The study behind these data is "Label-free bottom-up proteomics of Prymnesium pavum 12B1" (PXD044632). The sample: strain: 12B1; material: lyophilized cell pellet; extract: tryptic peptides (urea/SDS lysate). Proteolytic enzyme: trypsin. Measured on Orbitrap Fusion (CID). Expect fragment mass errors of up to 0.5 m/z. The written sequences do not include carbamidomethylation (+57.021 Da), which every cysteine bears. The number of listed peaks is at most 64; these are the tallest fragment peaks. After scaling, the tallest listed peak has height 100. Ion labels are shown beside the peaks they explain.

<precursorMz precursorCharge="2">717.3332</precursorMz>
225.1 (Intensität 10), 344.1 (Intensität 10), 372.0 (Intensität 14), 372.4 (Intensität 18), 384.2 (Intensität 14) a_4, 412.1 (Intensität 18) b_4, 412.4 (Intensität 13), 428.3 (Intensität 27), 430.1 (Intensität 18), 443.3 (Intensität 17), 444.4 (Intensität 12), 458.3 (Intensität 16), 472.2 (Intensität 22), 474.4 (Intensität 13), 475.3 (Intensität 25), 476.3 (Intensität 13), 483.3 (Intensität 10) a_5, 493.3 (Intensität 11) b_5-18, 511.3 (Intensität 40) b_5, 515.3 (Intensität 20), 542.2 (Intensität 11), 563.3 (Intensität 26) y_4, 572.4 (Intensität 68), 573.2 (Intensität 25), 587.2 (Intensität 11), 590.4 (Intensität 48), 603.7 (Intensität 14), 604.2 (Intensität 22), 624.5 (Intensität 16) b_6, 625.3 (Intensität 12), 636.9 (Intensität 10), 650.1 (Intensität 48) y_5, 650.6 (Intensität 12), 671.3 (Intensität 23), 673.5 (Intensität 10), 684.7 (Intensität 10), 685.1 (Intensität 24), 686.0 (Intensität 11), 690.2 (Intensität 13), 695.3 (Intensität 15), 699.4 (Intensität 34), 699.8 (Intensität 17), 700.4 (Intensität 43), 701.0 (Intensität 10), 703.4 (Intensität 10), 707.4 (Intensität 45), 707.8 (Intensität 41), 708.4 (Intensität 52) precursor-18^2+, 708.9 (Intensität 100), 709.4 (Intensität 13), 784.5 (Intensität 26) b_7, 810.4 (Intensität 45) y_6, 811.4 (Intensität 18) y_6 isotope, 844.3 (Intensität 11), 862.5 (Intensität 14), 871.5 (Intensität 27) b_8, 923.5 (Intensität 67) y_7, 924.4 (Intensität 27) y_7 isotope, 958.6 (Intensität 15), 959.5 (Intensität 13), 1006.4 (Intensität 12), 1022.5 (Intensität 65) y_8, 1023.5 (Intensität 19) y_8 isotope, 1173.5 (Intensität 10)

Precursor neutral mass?
1432.652 Da; that is (m/z − 1.00728) times 2.

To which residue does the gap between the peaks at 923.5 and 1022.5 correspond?
The gap equals 99.0 and corresponds to valine (V), which has a residue mass of 99.1.

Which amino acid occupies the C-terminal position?
Residue: arginine (R).

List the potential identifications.
1. SPQVVICSPMCR [confident, 99%]

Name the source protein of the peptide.
Uncharacterized protein (AB1Y20_004704, A0AB34IXP6), residues 117 to 128.

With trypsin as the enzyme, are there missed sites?
No, none.

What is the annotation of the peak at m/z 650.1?
You are looking at y_5 at m/z 650.1, which corresponds to the last 5 residues (SPMCR), charge 1+.

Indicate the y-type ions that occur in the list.
y4, y5, y6, y7 and y8.